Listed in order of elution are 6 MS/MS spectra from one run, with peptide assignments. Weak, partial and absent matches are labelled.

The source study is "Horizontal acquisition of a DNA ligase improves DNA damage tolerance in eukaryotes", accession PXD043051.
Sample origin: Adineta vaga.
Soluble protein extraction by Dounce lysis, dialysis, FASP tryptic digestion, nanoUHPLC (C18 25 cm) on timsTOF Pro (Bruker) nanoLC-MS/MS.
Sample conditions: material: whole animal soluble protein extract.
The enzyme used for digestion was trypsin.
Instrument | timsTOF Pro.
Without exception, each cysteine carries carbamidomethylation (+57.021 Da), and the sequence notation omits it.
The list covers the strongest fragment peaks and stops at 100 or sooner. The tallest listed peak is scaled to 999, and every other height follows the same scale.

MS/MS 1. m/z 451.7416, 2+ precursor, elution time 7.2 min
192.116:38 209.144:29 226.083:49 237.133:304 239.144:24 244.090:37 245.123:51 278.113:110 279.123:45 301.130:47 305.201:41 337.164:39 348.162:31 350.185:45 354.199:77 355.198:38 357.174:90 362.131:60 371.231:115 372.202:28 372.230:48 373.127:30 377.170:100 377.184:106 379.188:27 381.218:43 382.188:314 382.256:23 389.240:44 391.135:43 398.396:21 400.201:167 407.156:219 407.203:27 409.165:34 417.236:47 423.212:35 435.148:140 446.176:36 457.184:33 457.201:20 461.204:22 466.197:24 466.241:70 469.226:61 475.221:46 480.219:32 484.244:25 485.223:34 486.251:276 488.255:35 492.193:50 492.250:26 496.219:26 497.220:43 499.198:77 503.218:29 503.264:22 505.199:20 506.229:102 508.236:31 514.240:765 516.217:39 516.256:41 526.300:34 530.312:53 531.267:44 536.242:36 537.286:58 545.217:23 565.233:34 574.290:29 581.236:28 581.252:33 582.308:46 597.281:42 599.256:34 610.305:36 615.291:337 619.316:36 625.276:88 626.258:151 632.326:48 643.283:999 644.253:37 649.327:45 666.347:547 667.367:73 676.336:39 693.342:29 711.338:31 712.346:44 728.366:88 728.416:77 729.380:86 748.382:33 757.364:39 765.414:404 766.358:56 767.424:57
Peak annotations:
389.240	y3+ +ELK
666.347	y5+ +YN
765.414	y6+ +V
237.133	b2+ +HV
400.201	b3+ +Y
514.240	b4+ +N
643.283	b5+ +E
371.231	y3-H2O+
486.251	y4-NH3+
748.382	y6-NH3+
382.188	b3-H2O+
497.220	b4-NH3+
625.276	b5-H2O+
626.258	b5-NH3+
372.202	a3+
615.291	a5+
278.113	internal YN
357.174	internal NEL
377.184	internal VYN
407.156	internal YNE
Ranked matches:
1. HVYNELK: tentative

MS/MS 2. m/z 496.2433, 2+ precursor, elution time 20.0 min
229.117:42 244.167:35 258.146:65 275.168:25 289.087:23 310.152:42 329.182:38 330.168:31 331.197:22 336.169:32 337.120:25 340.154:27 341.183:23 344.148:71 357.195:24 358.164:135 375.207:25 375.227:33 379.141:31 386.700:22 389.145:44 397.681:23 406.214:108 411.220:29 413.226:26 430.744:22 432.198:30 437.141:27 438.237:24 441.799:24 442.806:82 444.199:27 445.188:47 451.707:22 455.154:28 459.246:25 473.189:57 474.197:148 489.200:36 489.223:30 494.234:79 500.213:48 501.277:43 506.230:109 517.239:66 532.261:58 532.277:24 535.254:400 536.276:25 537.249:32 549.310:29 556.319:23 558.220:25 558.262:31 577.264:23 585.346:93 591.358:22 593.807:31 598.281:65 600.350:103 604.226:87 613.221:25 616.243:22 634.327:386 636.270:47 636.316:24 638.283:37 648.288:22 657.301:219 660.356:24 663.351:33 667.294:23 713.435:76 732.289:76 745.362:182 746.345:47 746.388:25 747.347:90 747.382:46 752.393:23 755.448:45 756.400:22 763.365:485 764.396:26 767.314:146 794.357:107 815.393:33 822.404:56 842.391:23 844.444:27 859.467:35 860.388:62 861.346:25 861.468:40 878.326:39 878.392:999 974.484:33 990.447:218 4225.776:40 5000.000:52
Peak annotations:
275.168	y2+ +QK
406.214	y3+ +M
535.254	y4+ +E
634.327	y5+ +V
763.365	y6+ +E
878.392	y7+ +D
229.117	b2+ +LD
358.164	b3+ +E
258.146	y2-NH3+
517.239	y4-H2O+
745.362	y6-H2O+
746.345	y6-NH3+
860.388	y7-H2O+
340.154	b3-H2O+
330.168	a3+
473.189	internal DEVE
489.200	internal EVEM
Ranked matches:
1. LDEVEMQK: firm
Order not fixed by the main ion series: Q7-K8

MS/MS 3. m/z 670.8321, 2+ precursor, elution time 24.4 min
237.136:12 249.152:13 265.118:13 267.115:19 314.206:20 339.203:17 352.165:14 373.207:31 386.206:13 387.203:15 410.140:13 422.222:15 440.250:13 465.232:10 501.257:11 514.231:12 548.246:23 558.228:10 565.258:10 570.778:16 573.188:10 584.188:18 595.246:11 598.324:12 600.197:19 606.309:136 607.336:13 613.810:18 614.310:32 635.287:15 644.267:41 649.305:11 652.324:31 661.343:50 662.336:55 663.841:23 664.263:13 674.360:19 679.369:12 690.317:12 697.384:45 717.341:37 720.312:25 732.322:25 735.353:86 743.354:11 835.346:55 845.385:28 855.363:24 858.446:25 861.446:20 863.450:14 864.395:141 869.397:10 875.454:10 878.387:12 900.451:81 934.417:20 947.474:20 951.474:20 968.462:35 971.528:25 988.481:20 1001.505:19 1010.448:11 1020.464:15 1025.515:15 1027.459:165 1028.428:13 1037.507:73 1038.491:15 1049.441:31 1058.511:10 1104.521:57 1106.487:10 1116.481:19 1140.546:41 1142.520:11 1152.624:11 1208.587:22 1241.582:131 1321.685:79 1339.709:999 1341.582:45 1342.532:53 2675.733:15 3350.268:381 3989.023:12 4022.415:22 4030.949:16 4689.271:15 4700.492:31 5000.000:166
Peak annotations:
422.222	y4+
864.395	y8+
1027.459	y9+ +Y
514.231	y9++
1140.546	y10+ +I
570.778	y10++
314.206	b3+ +TVI
606.309	b5+ +YE
735.353	b6+ +E
1010.448	y9-NH3+
717.341	b6-H2O+
988.481	b9-H2O+
Ranked matches:
1. TVIYEEPSSTSK: good
Order not fixed by the main ion series: T1-V2, P7-S8, S9-K12

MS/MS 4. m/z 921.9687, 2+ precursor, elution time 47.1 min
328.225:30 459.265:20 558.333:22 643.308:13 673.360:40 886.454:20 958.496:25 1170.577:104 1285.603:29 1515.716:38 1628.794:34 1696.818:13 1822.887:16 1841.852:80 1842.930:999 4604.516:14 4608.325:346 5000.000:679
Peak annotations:
1515.716	y14+
1628.794	y15+ +I
328.225	b3+ +ITI
958.496	b9+
1696.818	b16+
1285.603	y12-H2O+
643.308	y12-H2O++
1842.930	precursor+
Ranked matches:
1. ITIPDGDVFVHCGDAVK: good
Order not fixed by the main ion series: I1-T2, P4-F9, V10-V16

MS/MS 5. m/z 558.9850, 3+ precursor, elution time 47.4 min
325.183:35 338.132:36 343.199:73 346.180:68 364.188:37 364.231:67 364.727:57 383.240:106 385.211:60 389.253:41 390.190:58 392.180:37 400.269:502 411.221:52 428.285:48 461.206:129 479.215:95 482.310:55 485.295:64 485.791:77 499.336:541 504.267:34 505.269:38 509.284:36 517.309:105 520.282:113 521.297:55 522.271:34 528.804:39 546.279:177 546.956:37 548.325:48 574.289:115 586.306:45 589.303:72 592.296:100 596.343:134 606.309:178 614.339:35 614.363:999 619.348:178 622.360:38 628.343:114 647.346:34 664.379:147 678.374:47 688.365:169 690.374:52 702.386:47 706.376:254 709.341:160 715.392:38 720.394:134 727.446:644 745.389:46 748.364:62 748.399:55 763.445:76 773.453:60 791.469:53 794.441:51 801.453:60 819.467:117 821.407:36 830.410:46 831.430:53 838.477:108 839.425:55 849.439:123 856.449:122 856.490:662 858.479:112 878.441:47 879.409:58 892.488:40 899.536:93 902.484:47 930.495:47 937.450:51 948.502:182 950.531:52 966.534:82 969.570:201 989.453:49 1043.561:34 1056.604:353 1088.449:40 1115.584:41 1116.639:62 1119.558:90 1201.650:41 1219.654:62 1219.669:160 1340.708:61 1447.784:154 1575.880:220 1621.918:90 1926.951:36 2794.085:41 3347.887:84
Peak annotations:
400.269	y3+ +PKR
499.336	y4+ +V
614.363	y5+ +D
727.446	y6+ +I
364.231	y6++
856.490	y7+ +E
720.394	b6+
819.467	b7+ +V
948.502	b8+ +E
383.240	y3-NH3+
482.310	y4-NH3+
838.477	y7-H2O+
702.386	b6-H2O+
801.453	b7-H2O+
930.495	b8-H2O+
791.469	a7+
364.188	internal LYS
392.180	internal DLY
479.215	internal DLYS
Ranked matches:
1. IKDLYSVEIDVPKR: good
Order not fixed by the main ion series: I1-S6, P12-R14

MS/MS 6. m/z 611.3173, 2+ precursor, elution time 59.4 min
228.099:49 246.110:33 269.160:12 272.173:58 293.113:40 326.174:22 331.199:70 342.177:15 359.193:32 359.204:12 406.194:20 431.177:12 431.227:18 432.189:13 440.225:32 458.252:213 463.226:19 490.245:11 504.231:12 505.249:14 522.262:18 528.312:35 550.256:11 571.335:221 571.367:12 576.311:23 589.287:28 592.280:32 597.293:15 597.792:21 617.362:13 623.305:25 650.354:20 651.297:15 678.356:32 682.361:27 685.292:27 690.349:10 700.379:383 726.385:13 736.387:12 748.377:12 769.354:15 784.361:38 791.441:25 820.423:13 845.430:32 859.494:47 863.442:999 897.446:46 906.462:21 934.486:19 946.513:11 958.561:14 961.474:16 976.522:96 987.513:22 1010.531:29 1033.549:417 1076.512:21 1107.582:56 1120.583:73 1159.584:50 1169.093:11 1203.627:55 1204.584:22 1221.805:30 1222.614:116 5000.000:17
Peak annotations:
272.173	y2+ +PR
458.252	y3+ +W
571.335	y4+ +I
700.379	y5+ +E
863.442	y6+ +Y
976.522	y7+ +I
1033.549	y8+ +G
1120.583	y9+ +S
246.110	b3+ +TSG
359.193	b4+ +I
522.262	b5+ +Y
651.297	b6+ +E
682.361	y5-H2O+
342.177	y5-NH3++
845.430	y6-H2O+
228.099	b3-H2O+
331.199	a4+
623.305	a6+
293.113	internal YE
592.280	internal YEIW
Ranked matches:
1. TSGIYEIWPR: firm
Order not fixed by the main ion series: P9-R10